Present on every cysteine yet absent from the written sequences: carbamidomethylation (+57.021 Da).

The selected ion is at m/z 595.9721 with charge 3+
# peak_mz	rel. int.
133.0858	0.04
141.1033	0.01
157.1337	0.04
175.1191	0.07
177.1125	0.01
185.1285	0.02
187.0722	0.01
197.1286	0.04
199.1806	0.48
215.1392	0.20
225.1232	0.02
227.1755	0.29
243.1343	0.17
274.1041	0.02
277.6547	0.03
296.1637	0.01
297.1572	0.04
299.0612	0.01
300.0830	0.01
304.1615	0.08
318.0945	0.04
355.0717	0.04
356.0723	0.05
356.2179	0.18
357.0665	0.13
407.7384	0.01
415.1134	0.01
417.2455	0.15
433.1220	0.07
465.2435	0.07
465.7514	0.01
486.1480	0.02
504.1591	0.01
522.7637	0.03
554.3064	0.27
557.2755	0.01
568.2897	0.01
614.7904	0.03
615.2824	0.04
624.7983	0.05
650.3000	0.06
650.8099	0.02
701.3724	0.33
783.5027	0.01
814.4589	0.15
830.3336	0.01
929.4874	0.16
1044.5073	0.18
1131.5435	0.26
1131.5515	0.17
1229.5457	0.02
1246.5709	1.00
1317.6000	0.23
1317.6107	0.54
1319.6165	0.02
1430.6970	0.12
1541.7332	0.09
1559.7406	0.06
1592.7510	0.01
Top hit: LLELAN[+0.9840]SDDLFHLER [99%]
Mods: deamidation on N6; Theoretical neutral mass: 1784.8945 Da; Precursor error: -0.0 ppm; Backbone bonds with an ion: 13 of 14; Protein match: Eukaryotic translation initiation factor 3 subunit A (LOC113502878, A0A7E5WI27); Location: 455-469; Species: Trichoplusia ni
Interpreted peaks:
157.13	internal-LA-CO
175.12	y1
185.13	internal-LA
187.07	internal-AN[+0.9840]
199.18	a2
215.14	internal-LE-CO
225.12	internal-LE-H2O
227.18	b2
243.13	internal-LE
274.10	internal-AN[+0.9840]S
277.65	y4^2
300.08	internal-N[+0.9840]SD-H2O
304.16	y2
318.09	internal-N[+0.9840]SD
356.22	b3
407.74	y6^2
417.25	y3
433.12	internal-N[+0.9840]SDD
465.24	y7^2
522.76	y8^2
554.31	y4
557.28	y9-H2O^2
614.79	y10-H2O^2
615.28	y10-NH3^2
650.30	y11-H2O^2
701.37	y5
814.46	y6
929.49	y7
1044.51	y8
1131.54	y9
1229.55	y10-NH3
1246.57	y10
1317.61	y11
1430.70	y12
1541.73	y13-H2O
1559.74	y13

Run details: Organisms in this study: Spodoptera frugiperda and Trichoplusia ni. enzyme=trypsin. The peak lists were processed by MaxQuant, which moves fragments of known charge to their 1+ m/z.